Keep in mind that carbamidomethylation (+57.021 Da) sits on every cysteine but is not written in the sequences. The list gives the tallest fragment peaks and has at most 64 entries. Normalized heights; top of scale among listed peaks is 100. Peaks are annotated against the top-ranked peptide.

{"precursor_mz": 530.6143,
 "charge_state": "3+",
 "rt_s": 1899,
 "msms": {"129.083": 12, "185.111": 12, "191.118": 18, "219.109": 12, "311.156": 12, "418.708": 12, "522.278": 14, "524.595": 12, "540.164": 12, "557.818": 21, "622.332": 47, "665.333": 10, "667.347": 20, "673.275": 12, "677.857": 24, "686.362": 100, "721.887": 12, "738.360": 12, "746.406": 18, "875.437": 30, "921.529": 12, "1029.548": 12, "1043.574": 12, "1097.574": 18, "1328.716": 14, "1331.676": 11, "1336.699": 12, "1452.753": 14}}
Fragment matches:
y9	1043.574
y10(2+)	557.818
y11(2+)	622.332
y12(2+)	686.362
y13(2+)	721.887
b2	219.109
y10-NH3	1097.574
y12-NH3(2+)	677.857
a2	191.118
Peptide candidates:
#1 FAQEAEAARVELQK | 90%
Mods: none; Matched intensity: 50%; Bonds covered: 5 of 13; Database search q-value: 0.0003; Protein: Neurofilament heavy polypeptide (Nefh, P19246); Location: 203-216

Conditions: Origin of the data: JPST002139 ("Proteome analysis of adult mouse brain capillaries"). Sample source (organism): Mus musculus. The sample: time: adult. The sample was digested using trypsin. The instrument was TripleTOF 5600.